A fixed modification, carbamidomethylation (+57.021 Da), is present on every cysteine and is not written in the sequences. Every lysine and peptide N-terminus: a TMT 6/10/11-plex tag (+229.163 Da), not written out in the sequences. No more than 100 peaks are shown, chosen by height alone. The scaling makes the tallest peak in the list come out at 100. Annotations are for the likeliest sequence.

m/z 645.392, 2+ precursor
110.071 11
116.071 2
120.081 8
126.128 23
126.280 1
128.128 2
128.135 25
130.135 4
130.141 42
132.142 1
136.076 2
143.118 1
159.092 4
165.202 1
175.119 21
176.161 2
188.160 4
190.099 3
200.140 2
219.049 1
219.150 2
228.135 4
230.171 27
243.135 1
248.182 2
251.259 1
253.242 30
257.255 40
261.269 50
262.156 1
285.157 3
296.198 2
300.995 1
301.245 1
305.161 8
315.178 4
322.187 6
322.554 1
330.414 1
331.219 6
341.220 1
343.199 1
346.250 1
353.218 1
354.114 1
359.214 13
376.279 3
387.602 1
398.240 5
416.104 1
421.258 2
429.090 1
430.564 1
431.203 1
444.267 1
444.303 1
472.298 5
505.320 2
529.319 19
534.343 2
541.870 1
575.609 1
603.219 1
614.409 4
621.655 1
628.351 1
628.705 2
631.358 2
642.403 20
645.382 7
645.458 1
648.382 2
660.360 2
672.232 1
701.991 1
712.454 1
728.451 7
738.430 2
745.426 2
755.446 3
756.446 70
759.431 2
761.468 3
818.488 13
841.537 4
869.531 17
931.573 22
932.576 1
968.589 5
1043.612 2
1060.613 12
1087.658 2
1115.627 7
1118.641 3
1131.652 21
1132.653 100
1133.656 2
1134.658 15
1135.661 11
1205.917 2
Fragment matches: 120.081 (imm. F); 126.128 (reporter); 128.128 (reporter); 128.135 (reporter); 130.135 (reporter); 130.141 (reporter); 175.119 (y1); 230.171 (intact tag); 285.157 (GLN internal); 305.161 (y2-NH3); 322.187 (y2); 331.219 (a1); 341.220 (LNI internal); 359.214 (b1); 398.240 (LGLN internal); 421.258 (y3); 444.303 (a2); 472.298 (b2); 529.319 (b3); 534.343 (y4); 614.409 (a4); 631.358 (y5-NH3); 642.403 (b4); 648.382 (y5); 728.451 (a5); 738.430 (b5-H2O); 756.446 (b5); 761.468 (y6); 818.488 (y7); 841.537 (a6); 869.531 (b6); 931.573 (y8); 932.576 (y8 isotope)
Putative peptide: ELGLNIVFR
Match probability: 99%
Formula: C57[13C]4H101N14[15N]O15
Explained intensity: 49%
Bond coverage: 8 of 8
Protein match: Cellular retinoic acid-binding protein 2 (MGAL_10B058514, A0A8B6GYX2)
Neutral mass: 1288.769 Da
Residues whose order the peaks leave open: none

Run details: The sample was sourced from Mytilus galloprovincialis. Sample conditions: run type: fraction series; material: gills; mixed conditions: control, solvent control (acetone) and TDCPP 10 µg/L at 7 and 28 days; extract: high pH reversed-phase peptide fraction; fraction: fraction 7. Protein cleavage by trypsin. Measurements were performed with LTQ Orbitrap Elite as the instrument.